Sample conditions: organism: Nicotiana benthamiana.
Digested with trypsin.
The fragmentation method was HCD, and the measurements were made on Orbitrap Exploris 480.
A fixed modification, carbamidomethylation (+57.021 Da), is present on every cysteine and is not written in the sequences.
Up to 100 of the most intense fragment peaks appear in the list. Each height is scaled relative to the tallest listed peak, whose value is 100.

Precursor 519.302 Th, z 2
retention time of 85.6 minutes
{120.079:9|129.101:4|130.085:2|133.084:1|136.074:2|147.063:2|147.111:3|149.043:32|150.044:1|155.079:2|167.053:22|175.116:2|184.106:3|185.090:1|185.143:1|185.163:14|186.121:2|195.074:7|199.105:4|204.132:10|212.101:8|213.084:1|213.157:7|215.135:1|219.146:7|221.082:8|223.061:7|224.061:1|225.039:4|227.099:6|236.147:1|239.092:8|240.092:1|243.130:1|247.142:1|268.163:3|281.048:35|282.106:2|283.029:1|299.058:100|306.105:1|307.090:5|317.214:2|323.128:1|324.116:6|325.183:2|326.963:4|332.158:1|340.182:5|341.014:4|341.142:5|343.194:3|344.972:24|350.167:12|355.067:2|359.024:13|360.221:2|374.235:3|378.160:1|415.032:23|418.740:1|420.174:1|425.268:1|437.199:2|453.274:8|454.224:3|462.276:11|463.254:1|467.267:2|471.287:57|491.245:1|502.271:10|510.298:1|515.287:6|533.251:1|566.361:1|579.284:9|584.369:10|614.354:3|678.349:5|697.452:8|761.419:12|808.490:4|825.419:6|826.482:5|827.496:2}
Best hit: NPELIPGLGK (prob. 0.99)
Formula: C47H80N12O14
Explained intensity: 27%
Bond coverage: 9 of 9
Stretches of unproven order: none
Peaks accounted for:
y1-H2O 129.101
y1-NH3 130.085
y1 147.111
a2 184.106
y2-H2O 186.121
b2-NH3 195.074
y2 204.132
b2 212.101
y5++ 236.147
internal IPG 268.163
y3 317.214
b3-H2O 323.128
b3-NH3 324.116
internal PGLG 325.183
internal PEL 340.182
b3 341.142
y4 374.235
b4-NH3 437.199
y9-H2O++ 453.274
b4 454.224
y9++ 462.276
y5 471.287
y6 584.369
y7 697.452
y8-H2O 808.490